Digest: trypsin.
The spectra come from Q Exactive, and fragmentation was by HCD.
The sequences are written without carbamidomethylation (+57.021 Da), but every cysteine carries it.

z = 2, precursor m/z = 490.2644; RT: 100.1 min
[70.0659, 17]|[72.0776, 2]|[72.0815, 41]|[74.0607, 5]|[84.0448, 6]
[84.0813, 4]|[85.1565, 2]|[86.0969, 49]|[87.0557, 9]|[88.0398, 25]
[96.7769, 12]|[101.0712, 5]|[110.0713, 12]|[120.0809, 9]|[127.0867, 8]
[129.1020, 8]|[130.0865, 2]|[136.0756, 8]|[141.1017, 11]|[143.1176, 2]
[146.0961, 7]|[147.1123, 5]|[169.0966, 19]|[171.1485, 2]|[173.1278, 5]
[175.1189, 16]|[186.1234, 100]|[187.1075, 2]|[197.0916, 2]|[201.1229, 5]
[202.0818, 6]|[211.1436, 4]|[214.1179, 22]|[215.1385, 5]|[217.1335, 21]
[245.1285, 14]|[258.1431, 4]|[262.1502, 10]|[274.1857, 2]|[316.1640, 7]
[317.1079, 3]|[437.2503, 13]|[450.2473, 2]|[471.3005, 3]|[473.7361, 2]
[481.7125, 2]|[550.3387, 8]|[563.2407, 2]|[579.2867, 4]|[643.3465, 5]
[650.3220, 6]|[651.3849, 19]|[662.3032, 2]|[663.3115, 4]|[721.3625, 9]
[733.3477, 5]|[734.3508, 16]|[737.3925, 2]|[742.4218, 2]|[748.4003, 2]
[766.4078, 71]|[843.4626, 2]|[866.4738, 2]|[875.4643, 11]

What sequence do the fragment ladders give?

At charge 2+, a precursor m/z of 490.2644 gives a neutral mass of 978.514 Da.

Beginning at water plus a proton (19.018), read the y ions from the C-terminus:
y1 175.1189: +156.1011 = R
y2 274.1857: +99.0668 = V
y3 437.2503: +163.0646 = Y
y4 550.3387: +113.0884 = L/I
y5 651.3849: +101.0462 = T
y6 766.4078: +115.0229 = D
Difference between MH+ and the last y ion: 213.11 = perhaps G + R, or N + V (order unknown)

From these steps alone: [213.11 Da]DTLYVR. Read L as L or I.

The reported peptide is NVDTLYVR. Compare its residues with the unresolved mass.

- NV: calculated 213.111, observed 213.11
The whole peptide comes to 978.513 Da, against 978.514 measured.

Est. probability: 0.99
Fragment ions: 72.0815 (imm. V) | 74.0607 (imm. T) | 86.0969 (imm. L/I) | 87.0557 (a1) | 88.0398 (imm. D) | 136.0756 (imm. Y) | 175.1189 (y1) | 186.1234 (a2) | 197.0916 (b2-NH3) | 214.1179 (b2) | 215.1385 (internal TL) | 274.1857 (y2) | 437.2503 (y3) | 550.3387 (y4) | 651.3849 (y5) | 748.4003 (y6-H2O) | 766.4078 (y6)
Probably mixed in: SNDPLVTVGDAKPR, charge 3, m/z 490.26; its peaks: 202.0818 (b2) | 317.1079 (b3) | 471.3005 (y4) | 742.4218 (y7) | 843.4626 (y8)